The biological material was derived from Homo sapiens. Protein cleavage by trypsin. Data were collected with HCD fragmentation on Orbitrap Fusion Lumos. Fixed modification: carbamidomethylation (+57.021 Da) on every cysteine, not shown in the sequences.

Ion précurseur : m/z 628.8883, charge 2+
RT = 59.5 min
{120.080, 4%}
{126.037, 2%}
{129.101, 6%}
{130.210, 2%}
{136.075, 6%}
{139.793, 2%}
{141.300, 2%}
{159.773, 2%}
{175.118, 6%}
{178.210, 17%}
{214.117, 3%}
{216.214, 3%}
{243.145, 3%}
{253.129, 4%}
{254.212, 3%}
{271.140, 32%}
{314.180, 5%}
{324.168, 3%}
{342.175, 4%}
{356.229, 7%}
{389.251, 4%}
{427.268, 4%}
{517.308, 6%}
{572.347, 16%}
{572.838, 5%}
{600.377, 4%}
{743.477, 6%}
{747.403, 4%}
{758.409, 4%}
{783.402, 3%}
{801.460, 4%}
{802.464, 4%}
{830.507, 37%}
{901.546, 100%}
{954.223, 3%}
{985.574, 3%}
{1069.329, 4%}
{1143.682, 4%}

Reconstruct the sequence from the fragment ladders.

Precursor (2+) at m/z 628.8883: neutral mass 1255.762 Da.

y-ion series, C-terminus onward, starting at 19.018 (water plus a proton):
y1 175.118: +156.100 = R
y3 389.251: +214.133 = a gap that may be L/I + T (this step gives no order)
y4 517.308: +128.057 = Q
y6 743.477: +226.169 = perhaps L/I + L/I
y7 830.507: +87.030 = S
y8 901.546: +71.039 = A
y 1143.682: +242.136 = a gap that may be E + L/I, or K + N (this step gives no order)
What remains between the final y ion and the whole peptide (MH+)? 113.09 = L/I

Beginning at a proton (1.007), read the b ions from the N-terminus:
b 356.229: +355.222 = a stretch that the mass alone does not identify
b 427.268: +71.039 = A

Partial sequence: L{242.136}AS{226.169}Q{214.133}R. Read L as L or I.

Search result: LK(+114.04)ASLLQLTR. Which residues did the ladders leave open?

Gap 242.136 -> K(+114.04) (242.138)
Gap 226.169 -> LL (226.168)
Gap 214.133 -> LT (214.132)
The peptide's calculated mass is 1255.761 Da.

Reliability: firm, 99%
Peak annotations:
y1 175.118
internal K(+114.04)A 314.180
b2 356.229
y3 389.251
b3 427.268
y4 517.308
y9++ 572.347
y6 743.477
y7 830.507
y8 901.546
y9 1143.682